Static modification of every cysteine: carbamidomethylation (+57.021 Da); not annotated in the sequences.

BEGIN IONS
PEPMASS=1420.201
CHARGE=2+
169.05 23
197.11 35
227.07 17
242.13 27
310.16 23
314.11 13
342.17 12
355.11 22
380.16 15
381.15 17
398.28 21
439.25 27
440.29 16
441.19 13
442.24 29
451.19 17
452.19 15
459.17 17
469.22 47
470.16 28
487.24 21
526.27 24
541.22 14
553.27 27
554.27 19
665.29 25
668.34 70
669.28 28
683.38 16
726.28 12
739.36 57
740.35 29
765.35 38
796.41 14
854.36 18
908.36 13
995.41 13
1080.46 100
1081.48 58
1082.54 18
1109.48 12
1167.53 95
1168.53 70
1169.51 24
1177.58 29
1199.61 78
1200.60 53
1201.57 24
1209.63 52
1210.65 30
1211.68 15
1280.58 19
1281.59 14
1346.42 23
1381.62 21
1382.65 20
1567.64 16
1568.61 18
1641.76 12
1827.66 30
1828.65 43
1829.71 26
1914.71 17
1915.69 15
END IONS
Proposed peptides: {"SLGTGAPVIESPYGETISPEDAPESISK(+8.01)": "99%"}
Modified residues: a heavy SILAC label on K28
Formula: C117[13C]6H195N27[15N]2O47
Share of listed intensity explained: 52%
Backbone bonds with an ion: 16 of 27
Order not shown by the fragments: S1-A6, P7-V8, E10-S11, G14-E15, P19-E20, P23-E24, S27-K28
Fragment matches: 242.13 y2, 355.11 y3, 442.24 y4, 668.34 y6, 739.36 y7, 854.36 y8, 1080.46 y10, 1167.53 y11, 1280.58 y12, 1381.62 y13, 1567.64 y15, 1827.66 y17, 487.24 b6, 683.38 b8, 796.41 b9, 1109.48 b12, 553.27 y5-H2O, 398.28 b5-H2O, 469.22 b6-H2O, 665.29 b8-H2O, 459.17 a6, 669.28 y6 M+1, 740.35 y7 M+1, 1081.48 y10 M+1, 1168.53 y11 M+1, 1281.59 y12 M+1, 1382.65 y13 M+1, 1568.61 y15 M+1

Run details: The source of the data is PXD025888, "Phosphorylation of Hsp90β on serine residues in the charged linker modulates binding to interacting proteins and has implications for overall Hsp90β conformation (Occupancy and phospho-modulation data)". Sample species: Homo sapiens. Spectrometer: Orbitrap Fusion. Fragment m/z values are accurate only to about 0.5.